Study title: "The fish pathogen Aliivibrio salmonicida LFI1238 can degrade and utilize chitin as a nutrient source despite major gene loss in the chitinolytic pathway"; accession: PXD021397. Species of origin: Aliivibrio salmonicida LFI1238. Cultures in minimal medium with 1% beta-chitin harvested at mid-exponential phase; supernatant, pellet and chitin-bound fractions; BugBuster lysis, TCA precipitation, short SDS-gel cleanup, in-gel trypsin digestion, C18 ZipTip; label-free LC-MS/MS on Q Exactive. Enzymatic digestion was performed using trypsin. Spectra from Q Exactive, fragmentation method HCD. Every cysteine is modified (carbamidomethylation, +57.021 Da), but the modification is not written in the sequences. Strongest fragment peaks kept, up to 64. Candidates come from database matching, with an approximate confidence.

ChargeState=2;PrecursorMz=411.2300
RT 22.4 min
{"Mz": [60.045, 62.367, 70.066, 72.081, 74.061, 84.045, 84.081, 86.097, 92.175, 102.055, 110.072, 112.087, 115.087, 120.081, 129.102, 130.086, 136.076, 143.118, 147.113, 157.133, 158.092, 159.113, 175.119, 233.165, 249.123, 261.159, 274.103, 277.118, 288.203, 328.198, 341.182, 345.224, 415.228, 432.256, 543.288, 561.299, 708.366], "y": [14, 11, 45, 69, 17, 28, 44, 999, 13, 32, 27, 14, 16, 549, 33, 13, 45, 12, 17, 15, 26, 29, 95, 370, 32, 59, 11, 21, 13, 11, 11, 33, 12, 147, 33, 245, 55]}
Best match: LFESGLR (confident, 99%)
Modifications: none
Molecular formula: C37H60N10O11
Calculated mass: 820.4443 Da
Error: +1.4 ppm
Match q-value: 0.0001
Source protein: Phenylalanine--tRNA ligase beta subunit (pheT, B6EN07)
Protein positions: 569-575
Order not fixed by the main ion series: none
Labelled peaks: 60.045: S immonium | 84.045: E-H2O immonium | 86.097: L/I immonium | 102.055: E immonium | 112.087: R-NH3 immonium | 120.081: F immonium | 158.092: y1-NH3 | 175.119: y1 | 233.165: a2 | 249.123: FE-CO internal | 261.159: b2 | 274.103: ESG internal | 277.118: FE internal | 288.203: y2 | 328.198: y3-NH3 | 345.224: y3 | 415.228: y4-NH3 | 432.256: y4 | 543.288: y5-H2O | 561.299: y5 | 708.366: y6